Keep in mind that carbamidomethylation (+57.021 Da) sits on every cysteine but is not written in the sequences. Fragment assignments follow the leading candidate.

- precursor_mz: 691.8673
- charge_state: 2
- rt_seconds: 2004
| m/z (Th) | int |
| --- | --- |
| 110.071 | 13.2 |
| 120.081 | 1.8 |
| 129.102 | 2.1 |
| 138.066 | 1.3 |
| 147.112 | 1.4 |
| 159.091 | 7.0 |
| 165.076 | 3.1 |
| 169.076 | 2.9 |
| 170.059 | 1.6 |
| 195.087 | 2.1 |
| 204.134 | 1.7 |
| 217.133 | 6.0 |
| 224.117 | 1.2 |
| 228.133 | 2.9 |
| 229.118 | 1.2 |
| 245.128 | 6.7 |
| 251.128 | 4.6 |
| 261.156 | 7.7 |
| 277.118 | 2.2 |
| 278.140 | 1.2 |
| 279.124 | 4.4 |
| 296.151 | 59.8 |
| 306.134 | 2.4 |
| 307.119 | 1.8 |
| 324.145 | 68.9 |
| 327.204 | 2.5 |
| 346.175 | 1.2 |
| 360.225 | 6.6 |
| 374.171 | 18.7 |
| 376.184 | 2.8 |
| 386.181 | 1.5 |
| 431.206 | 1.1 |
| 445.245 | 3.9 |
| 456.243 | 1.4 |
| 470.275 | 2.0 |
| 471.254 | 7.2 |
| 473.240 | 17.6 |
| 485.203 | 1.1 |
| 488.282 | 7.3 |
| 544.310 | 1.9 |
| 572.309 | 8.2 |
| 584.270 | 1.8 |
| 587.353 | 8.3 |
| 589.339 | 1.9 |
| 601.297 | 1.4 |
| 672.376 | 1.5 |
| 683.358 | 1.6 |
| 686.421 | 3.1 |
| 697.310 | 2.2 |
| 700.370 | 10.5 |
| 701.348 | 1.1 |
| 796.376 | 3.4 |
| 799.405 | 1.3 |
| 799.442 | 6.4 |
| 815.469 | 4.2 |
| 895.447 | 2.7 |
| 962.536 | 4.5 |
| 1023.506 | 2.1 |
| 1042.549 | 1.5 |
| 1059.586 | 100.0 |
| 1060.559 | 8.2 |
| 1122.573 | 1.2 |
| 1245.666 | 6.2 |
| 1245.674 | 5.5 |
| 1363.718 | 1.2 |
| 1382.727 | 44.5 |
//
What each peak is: 147.112 y1 | 204.134 y2 | 261.156 y3 | 360.225 y4 | 488.282 y5 | 587.353 y6 | 686.421 y7 | 815.469 y8 | 962.536 y9 | 1059.586 y10 | 1245.666 y11 | 324.145 b2 | 697.310 b5 | 796.376 b6 | 895.447 b7 | 1023.506 b8 | 1122.573 b9 | 129.102 y1-18 | 471.254 y5-17 | 1042.549 y10-17 | 306.134 b2-18 | 296.151 a2 | 683.358 p-17^2 | 1382.727 p | 217.133 internal-PF-28 | 228.133 internal-VQ | 229.118 internal-EV | 245.128 internal-PF | 277.118 internal-FE | 327.204 internal-VVQ | 374.171 internal-PFE | 376.184 internal-FEV | 431.206 internal-WPF | 456.243 internal-EVVQ | 473.240 internal-PFEV | 572.309 internal-PFEVV | 700.370 internal-PFEVVQ | 110.071 Imm-H | 120.081 Imm-F | 159.091 Imm-W
Rank 1: HWPFEVVQVGGK
Probability: 99%
Chemical formula: C66H95N17O16 | Theoretical neutral mass: 1381.7143 Da | Intensity explained: 87% | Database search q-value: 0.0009 | From protein: Heat shock cognate 71 kDa protein (HSPA8_1, A0A6A5DFC0) | Position in protein: 87-98 | Organism: Schistosoma haematobium

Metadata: The sample derives from Schistosoma haematobium. Recorded for this sample: strain: Egyptian strain. Proteins were cut into peptides with trypsin. The data come from TripleTOF 5600.